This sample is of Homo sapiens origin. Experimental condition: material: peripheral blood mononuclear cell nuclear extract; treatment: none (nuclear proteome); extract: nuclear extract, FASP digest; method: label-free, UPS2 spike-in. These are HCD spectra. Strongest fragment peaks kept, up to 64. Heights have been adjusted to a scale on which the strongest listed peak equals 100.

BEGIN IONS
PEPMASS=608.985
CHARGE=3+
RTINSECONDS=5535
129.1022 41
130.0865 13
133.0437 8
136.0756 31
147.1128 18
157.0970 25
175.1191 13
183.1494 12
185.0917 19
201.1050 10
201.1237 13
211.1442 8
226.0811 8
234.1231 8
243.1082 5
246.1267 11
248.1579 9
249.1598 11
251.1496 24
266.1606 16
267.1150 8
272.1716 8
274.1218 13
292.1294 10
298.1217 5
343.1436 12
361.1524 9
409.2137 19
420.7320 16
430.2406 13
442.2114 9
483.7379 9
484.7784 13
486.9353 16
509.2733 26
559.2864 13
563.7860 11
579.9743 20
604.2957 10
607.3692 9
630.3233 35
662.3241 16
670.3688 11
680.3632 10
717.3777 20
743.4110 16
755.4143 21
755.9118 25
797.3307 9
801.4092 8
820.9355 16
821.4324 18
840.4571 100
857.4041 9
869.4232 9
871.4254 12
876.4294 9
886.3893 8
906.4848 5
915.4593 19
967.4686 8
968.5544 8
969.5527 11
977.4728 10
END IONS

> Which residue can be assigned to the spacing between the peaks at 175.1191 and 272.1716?
The interval measures 97.0525 and matches proline (P), residue mass 97.0528.

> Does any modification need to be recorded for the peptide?
No, there is none to report.

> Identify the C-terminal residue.
Arginine, i.e. R.

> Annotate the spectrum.
- 175.1191: y1 +R
- 272.1716: y2 +P
- 430.2406: y4 +GT
- 559.2864: y5 +E
- 630.3233: y6 +A
- 743.4110: y7 +L
- 840.4571: y8 +P
- 420.7320: y8 2+
- 968.5544: y9 +K
- 484.7784: y9 2+
- 755.4143: y13 2+
- 820.9355: y14 2+ +M
- 579.9743: y15 3+ +P
- 185.0917: b2 +SP
- 857.4041: b7
- 298.1217: b3-H2O
- 157.0970: a2
- 136.0756: Imm-Y
- 755.9118: y13 2+ isotope
- 821.4324: y14 2+ isotope

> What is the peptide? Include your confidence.
SPMYQLHKPLAEGTPR (99%)